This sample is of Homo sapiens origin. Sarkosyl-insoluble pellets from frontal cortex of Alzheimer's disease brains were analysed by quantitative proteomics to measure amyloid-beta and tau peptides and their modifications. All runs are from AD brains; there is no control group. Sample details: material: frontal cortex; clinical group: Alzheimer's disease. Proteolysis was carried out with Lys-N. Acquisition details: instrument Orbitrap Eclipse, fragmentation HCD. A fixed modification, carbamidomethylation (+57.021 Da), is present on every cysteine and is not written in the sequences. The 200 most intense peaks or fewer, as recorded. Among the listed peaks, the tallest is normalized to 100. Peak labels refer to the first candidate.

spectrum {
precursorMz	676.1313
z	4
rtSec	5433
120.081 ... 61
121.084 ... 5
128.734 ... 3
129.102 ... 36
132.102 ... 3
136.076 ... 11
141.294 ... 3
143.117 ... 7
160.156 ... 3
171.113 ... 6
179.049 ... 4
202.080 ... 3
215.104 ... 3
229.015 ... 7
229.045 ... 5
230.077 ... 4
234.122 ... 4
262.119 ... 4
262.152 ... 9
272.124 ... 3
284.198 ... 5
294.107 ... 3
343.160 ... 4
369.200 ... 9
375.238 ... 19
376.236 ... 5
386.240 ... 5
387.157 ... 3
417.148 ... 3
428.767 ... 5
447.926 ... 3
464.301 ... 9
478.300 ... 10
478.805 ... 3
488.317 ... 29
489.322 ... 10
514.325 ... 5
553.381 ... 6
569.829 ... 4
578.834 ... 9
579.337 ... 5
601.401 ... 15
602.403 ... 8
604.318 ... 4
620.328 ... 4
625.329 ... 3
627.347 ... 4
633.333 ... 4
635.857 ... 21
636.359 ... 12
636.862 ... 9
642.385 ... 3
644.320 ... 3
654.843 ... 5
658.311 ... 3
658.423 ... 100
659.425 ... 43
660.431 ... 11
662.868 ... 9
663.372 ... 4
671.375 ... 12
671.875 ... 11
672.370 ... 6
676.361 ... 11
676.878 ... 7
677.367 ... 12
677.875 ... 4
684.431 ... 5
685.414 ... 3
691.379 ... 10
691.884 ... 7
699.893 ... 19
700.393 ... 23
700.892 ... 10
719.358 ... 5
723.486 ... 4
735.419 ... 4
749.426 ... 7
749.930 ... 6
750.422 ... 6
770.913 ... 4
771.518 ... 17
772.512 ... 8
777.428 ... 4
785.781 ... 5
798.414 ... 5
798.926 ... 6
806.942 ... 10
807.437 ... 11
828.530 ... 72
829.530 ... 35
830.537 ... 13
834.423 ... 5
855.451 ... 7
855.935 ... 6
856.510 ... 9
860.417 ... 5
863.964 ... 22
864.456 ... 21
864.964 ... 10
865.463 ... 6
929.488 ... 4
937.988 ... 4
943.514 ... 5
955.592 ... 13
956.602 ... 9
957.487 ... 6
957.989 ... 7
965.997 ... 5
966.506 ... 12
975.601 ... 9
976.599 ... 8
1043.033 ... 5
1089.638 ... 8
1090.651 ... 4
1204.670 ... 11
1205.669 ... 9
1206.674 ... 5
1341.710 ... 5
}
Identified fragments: imm F = 120.081, imm F isotope = 121.084, internal-GL-CO = 143.117, internal-GL = 171.113, internal-SN = 202.080, internal-VD = 215.104, internal-DN = 230.077, internal-NF-CO = 234.122, internal-NF = 262.119, y2 = 262.152, internal-GVD = 272.124, internal-LGL = 284.198, internal-AGVD = 343.160, y3 = 375.238, b4 = 386.240, b9^2+ = 428.767, b14^3+ = 447.926, b10^2+ = 478.300, b10^2+ isotope = 478.805, y4 = 488.317, y4 isotope = 489.322, b5 = 514.325, b12-H2O^2+ = 569.829, b12^2+ = 578.834, b12^2+ isotope = 579.337, y5 = 601.401, y5 isotope = 602.403, b19^3+ = 625.329, b13-NH3^2+ = 627.347, b13^2+ = 635.857, b13^2+ isotope = 636.359, b13^2+ 2nd isotope = 636.862, y6 = 658.423, y6 isotope = 659.425, y6 2nd isotope = 660.431, b14-NH3^2+ = 662.868, b14-NH3^2+ isotope = 663.372, b14^2+ = 671.375, b14^2+ isotope = 671.875, b7 = 684.431, b15-NH3^2+ = 691.379, b15-NH3^2+ isotope = 691.884, b15^2+ = 699.893, b15^2+ isotope = 700.393, b15^2+ 2nd isotope = 700.892, b16^2+ = 749.426, b16^2+ isotope = 749.930, y7 = 771.518, b17-NH3^2+ = 798.414, b17^2+ = 806.942, b17^2+ isotope = 807.437, y8 = 828.530, y8 isotope = 829.530, y8 2nd isotope = 830.537, b18-NH3^2+ = 855.451, b9 = 856.510, b18^2+ = 863.964, b10 = 955.592, b10 isotope = 956.602, b20-NH3^2+ = 957.487, b20-NH3^2+ isotope = 957.989, b20^2+ = 965.997, b20^2+ isotope = 966.506, y9 = 975.601, y9 isotope = 976.599, y10 = 1089.638, y11 = 1204.670, y11 isotope = 1205.669, y11 2nd isotope = 1206.674
Putative IDs:
- KTGVKGLTAVSNNAGVDNFGLGLLLRS	0.99
Modified residues: none; Elemental formula: C118H201N35O37; Mass error: +1.4 ppm; Intensity explained: 74%; Backbone bonds with an ion: 19 of 26; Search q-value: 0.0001; Protein match: Succinyl-CoA:3-ketoacid coenzyme A transferase 1, mitochondrial (OXCT1, P55809); Measured neutral mass: 2700.496 Da